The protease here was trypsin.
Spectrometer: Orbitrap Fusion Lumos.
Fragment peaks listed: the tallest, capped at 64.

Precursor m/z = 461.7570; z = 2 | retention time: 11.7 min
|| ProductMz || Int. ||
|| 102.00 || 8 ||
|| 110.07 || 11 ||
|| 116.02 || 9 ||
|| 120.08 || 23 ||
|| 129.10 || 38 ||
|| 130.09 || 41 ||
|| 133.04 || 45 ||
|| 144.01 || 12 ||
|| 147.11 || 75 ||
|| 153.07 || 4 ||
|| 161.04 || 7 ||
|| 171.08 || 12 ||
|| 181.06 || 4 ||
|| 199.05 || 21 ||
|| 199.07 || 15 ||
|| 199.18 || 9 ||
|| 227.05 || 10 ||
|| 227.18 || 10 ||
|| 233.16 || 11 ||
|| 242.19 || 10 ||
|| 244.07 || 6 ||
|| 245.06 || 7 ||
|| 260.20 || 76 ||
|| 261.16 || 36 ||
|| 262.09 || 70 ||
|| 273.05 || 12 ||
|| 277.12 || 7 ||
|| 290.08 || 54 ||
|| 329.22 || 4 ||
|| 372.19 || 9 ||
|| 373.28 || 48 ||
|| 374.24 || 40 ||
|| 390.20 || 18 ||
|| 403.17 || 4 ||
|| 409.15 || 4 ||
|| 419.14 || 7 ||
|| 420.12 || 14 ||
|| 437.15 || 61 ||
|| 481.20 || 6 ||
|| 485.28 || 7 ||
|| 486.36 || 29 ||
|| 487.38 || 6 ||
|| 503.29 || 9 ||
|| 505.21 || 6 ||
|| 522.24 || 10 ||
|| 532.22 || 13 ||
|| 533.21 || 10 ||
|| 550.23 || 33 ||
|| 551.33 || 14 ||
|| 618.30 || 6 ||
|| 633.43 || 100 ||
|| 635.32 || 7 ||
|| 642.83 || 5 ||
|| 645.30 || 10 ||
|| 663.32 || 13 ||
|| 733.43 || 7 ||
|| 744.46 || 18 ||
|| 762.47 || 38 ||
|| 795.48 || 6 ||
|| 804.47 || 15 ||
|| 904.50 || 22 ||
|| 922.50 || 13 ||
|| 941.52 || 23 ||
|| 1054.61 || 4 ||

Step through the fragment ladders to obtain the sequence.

The precursor is at m/z 461.7570, its charge is 2+, and its neutral mass is 921.499 Da.

From a start of water plus a proton (19.018), the y ions read from the C-terminal end:
y1 147.11: +128.09 = K
y2 260.20: +113.09 = L/I
y3 373.28: +113.08 = L/I
y4 486.36: +113.08 = L/I
y5 633.43: +147.07 = F
y6 762.47: +129.04 = E
Remainder from the last y ion to MH+: 160.04 = C(+57.02)

b series (read from the N-terminus; start 1.007, a proton):
b2 290.08: +289.07 = perhaps C(+57.02) + E (order unknown)
b3 437.15: +147.07 = F
b4 550.23: +113.08 = L/I
b5 663.32: +113.09 = L/I
Mass difference, last b ion to MH+ minus H2O: 241.18 = perhaps K + L/I (order unknown)

The matching sequence is C[Carbamidomethyl]EFLLLK, which has a calculated mass of 921.499 Da. The mass differences alone cannot distinguish L from I.

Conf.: almost certain, 99%
Labelled peaks:
120.08 immonium F
129.10 y1-H2O+
130.09 y1-NH3+
133.04 a1+
147.11 y1+
199.18 LL-CO internal
227.18 LL internal
233.16 FL-CO internal
242.19 y2-H2O+
260.20 y2+
261.16 FL internal
262.09 a2+
277.12 EF internal
290.08 b2+
372.19 EFL-H2O internal
373.28 y3+
374.24 FLL internal
390.20 EFL internal
409.15 a3+
419.14 b3-H2O+
437.15 b3+
486.36 y4+
503.29 EFLL internal
522.24 a4+
532.22 b4-H2O+
550.23 b4+
633.43 y5+
635.32 a5+
645.30 b5-H2O+
663.32 b5+
744.46 y6-H2O+
762.47 y6+
922.50 p+